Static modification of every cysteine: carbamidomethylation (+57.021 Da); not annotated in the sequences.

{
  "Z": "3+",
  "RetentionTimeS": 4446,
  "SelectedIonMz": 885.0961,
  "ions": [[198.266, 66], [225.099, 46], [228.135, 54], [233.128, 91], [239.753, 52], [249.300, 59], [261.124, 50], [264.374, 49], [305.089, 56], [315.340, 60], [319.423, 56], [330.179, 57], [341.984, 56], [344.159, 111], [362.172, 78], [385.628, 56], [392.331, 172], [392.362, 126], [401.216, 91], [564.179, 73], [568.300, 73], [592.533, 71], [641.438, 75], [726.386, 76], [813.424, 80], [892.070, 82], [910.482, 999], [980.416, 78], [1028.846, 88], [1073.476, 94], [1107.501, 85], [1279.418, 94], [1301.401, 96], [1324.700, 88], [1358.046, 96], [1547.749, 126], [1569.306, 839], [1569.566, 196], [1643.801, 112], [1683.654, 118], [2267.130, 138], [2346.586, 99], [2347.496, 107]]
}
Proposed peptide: [Gln->pyro-Glu]-QYKENSNFLPYTFQPSQFYLR, probability 0.60; or other, probability 0.40
Precursor neutral mass: 2652.266 Da
Peak labels: 344.159 = PYT-H2O internal, 362.172 = PYT internal, 726.386 = y5, 813.424 = y6, 910.482 = y7, 1107.501 = b9

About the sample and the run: Taxonomy: Schistosoma mansoni. Digestion of the proteins employed trypsin.